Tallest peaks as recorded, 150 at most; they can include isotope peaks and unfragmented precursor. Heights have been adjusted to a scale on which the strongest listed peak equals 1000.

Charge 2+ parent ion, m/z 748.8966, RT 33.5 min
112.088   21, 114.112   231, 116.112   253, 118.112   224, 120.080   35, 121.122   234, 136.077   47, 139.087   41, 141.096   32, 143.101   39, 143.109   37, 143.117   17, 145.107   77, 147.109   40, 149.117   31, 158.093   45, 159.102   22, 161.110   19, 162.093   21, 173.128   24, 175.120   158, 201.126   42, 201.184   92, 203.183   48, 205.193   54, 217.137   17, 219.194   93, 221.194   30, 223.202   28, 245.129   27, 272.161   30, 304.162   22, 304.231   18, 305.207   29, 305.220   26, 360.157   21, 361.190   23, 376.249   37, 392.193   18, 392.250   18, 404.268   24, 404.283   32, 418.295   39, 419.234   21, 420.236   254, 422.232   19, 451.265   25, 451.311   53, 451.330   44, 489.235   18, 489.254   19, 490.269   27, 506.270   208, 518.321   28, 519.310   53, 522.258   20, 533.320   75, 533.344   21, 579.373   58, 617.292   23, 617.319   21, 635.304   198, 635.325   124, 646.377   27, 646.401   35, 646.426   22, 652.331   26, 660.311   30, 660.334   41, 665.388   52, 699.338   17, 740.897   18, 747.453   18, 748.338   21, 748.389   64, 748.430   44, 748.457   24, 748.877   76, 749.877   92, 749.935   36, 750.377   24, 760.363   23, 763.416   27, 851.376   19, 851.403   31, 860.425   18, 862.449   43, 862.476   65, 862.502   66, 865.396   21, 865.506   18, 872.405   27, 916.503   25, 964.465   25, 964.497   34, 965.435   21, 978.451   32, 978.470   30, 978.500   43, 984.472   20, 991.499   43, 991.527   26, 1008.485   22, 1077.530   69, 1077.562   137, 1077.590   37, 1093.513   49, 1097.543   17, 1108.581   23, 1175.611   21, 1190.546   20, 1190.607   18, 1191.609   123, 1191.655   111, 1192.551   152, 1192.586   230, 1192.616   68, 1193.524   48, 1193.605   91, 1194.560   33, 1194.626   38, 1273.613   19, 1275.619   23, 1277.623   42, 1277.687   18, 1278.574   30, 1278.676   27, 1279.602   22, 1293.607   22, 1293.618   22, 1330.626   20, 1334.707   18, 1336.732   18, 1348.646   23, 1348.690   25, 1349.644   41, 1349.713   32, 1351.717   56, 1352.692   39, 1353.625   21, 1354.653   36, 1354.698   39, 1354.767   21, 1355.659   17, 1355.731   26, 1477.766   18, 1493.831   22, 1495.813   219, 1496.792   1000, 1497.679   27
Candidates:
  [+304.2054]-DLLTDEPFSR (confident, 99%)
Chemical formula: C59[13C]7H105N16[15N]O22
Calculated monoisotopic mass: 1495.7825 Da
Intensity explained: 39%
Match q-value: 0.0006
From protein: RING-type E3 ubiquitin transferase (PPIL2, A0ABI8AKF1)
Residues whose order the peaks leave open: T4-D5, P7-S9
Interpreted peaks: y1 175.120; y4 506.270; y5 635.325; y7 851.403; y8 964.465; y9 1077.562; b1 420.236; b2 533.320; b3 646.401; b5 862.476; b6 991.527; y1-NH3 158.093; y2-NH3 245.129; y3-NH3 392.193; y4-NH3 489.235; y5-H2O 617.292; a1 392.250; prec 1496.792; immonium R-NH3 112.088; tag reporter 114.112; tag reporter 116.112; tag reporter 118.112; tag reporter 121.122

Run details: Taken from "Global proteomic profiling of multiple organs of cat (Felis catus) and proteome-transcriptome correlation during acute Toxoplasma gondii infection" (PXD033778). Species: Felis catus. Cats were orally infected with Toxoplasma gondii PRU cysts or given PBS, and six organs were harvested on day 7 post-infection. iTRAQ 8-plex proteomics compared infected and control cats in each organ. Recorded for this sample: time: 7 days post-infection. The digestion used trypsin. The peptides were measured on TripleTOF 5600.